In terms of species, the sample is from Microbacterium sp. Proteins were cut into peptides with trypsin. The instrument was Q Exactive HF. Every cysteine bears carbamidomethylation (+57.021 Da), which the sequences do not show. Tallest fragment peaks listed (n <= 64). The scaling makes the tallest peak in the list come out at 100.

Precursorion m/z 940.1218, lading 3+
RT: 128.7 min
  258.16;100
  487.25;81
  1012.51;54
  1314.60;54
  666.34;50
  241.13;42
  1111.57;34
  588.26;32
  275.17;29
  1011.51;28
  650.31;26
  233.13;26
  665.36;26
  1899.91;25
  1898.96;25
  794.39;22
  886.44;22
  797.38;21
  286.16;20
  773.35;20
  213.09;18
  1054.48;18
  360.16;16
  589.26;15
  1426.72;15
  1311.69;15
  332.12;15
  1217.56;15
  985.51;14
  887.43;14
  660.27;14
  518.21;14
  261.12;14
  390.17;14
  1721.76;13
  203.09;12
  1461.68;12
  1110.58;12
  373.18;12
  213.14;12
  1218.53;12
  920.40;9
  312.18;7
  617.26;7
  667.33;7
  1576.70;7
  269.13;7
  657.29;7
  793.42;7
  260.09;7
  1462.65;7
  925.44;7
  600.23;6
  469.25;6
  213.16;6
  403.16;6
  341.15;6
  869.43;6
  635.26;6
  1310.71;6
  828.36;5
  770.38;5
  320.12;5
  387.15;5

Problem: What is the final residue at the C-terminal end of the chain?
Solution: K = lysine.

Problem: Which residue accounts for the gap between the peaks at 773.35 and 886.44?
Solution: Spacing 113.09 -> leucine or isoleucine (L/I), residue mass 113.08.

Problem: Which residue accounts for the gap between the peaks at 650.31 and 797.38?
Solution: A difference of 147.07 is observed; it matches phenylalanine (F), residue mass 147.07.

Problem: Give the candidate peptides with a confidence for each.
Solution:
* AMEAADALLVLGSDFPYEQFYPDGAK 0.90

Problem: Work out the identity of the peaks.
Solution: 275.17 is y3, 487.25 is y5, 650.31 is y6, 797.38 is y7, 925.44 is y8, 1054.48 is y9, 1217.56 is y10, 1314.60 is y11, 1461.68 is y12, 1576.70 is y13, 203.09 is b2, 403.16 is b4, 660.27 is b7, 773.35 is b8, 886.44 is b9, 985.51 is b10, 373.18 is y4-NH3, 469.25 is y5-H2O, 260.09 is GSD internal, 341.15 is PDGA internal, 360.16 is DFP internal, 387.15 is EAAD internal, 390.17 is PYE internal, 828.36 is PYEQFY internal

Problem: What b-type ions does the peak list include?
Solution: b2, b4, b7, b8, b9 and b10.

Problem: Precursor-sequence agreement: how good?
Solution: The computed m/z is 940.1142; the error is therefore +8.1 ppm.

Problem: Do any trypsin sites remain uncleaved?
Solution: None present.

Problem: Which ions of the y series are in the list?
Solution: y3, y5, y6, y7, y8, y9, y10, y11, y12 and y13.